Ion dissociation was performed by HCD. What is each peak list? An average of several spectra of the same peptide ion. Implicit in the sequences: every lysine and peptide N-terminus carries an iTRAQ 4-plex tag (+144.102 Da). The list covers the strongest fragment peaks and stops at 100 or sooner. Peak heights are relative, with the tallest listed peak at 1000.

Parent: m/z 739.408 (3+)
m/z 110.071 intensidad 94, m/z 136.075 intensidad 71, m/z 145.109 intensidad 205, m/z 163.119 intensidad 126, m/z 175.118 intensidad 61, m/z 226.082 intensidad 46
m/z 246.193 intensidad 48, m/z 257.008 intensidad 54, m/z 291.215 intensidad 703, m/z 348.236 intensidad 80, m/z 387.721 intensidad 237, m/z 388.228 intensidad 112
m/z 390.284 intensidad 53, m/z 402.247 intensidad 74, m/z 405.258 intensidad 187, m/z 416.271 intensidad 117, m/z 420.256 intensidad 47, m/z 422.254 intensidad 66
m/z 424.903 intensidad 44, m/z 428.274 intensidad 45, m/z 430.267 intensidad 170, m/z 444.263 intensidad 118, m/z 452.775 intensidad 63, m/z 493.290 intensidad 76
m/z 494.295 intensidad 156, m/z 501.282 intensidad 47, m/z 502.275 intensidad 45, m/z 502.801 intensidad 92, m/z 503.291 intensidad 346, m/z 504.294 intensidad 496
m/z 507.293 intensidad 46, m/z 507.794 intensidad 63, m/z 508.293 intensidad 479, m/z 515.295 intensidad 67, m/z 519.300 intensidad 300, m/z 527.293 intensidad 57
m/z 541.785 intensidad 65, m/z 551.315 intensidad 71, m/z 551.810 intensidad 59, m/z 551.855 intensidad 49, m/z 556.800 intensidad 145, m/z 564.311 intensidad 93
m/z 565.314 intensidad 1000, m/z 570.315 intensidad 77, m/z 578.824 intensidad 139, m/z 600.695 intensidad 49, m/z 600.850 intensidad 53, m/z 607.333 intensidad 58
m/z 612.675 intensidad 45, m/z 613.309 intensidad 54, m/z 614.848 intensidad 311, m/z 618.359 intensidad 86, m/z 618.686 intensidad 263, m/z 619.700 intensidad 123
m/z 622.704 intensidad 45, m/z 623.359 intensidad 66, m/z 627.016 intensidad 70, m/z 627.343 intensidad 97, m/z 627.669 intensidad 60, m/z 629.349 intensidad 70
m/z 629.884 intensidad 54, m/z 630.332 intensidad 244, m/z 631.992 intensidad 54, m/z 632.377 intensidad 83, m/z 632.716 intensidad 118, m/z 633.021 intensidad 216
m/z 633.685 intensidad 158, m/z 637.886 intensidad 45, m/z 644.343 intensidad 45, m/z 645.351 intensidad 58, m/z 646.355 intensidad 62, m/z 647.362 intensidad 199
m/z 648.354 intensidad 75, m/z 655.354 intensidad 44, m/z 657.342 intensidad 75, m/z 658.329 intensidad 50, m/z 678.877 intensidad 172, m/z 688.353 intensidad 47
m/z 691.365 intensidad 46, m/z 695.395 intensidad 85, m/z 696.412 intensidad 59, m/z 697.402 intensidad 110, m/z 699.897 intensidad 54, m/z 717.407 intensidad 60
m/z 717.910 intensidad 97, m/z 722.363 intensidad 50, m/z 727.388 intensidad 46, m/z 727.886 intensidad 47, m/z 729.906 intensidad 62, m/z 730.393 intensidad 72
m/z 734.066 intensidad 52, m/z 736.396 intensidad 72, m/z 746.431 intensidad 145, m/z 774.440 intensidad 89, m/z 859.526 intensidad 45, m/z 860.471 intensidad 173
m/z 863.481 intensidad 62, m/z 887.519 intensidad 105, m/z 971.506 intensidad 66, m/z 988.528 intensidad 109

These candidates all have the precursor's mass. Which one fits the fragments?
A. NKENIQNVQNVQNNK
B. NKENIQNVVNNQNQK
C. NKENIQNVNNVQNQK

Answer: A (NKENIQNVQNVQNNK).

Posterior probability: 99%
Annotation: 145.109 tag ion; 291.215 y1; 387.721 b4++; 388.228 y2-NH3; 402.247 int(KE); 405.258 y2; 444.263 b5++; 502.275 y3-NH3; 508.293 b6++; 519.300 y3; 556.800 b7-NH3++; 565.314 b7++; 614.848 b8++; 629.349 y4-H2O; 630.332 y4-NH3; 647.362 y4; 648.354 y4 isotope; 678.877 b9++; 727.388 b10-NH3++; 727.886 b10-NH3++ isotope; 746.431 y5; 774.440 b4; 859.526 a5; 860.471 y6; 887.519 b5; 971.506 y7-NH3; 988.528 y7